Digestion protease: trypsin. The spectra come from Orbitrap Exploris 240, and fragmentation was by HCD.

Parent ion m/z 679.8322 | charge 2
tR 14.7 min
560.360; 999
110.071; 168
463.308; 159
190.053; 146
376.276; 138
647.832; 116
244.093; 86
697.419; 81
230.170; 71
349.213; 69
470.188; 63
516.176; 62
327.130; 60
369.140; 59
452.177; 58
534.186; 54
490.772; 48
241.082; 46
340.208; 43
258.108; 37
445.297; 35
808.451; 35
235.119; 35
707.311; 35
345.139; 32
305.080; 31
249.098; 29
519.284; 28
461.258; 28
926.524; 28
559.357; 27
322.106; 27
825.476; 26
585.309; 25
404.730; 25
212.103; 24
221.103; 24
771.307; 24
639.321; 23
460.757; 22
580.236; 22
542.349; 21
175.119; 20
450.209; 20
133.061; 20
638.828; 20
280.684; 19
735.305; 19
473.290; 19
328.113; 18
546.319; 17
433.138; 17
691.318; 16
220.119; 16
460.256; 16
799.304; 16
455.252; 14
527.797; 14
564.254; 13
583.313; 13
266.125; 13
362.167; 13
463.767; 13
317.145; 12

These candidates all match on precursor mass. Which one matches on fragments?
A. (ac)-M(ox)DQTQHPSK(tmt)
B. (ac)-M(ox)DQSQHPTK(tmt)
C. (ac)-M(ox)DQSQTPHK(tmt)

Pick A, (ac)-M(ox)DQTQHPSK(tmt). b and y ions that find a matching peak: 15 for A, 8 for B and 8 for C.

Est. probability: 0.99
Fragment matches: y1 at 376.276, y2 at 463.308, y3 at 560.360, y4 at 697.419, y4 2+ at 349.213, y5 at 825.476, y6 at 926.524, y6 2+ at 463.767, y7 2+ at 527.797, y8 2+ at 585.309, b1 at 190.053, b2 at 305.080, b3 at 433.138, b4 at 534.186, b6 at 799.304, y2-H2O at 445.297, y3-H2O at 542.349, y4-H2O 2+ at 340.208, y5-NH3 at 808.451, y5-NH3 2+ at 404.730, y6-NH3 2+ at 455.252, y7-NH3 2+ at 519.284, b2-CH4SO at 241.082, b3-CH4SO at 369.140, b4-CH4SO at 470.188, b4-H2O at 516.176, b6-CH4SO at 735.305, a6 at 771.307, p-CH4SO 2+ at 647.832, int HP at 235.119, int DQ at 244.093, int QH at 266.125, int DQT-H2O at 327.130, int DQT at 345.139, int QHPS at 450.209, imm(H) at 110.071, intact tag at 230.170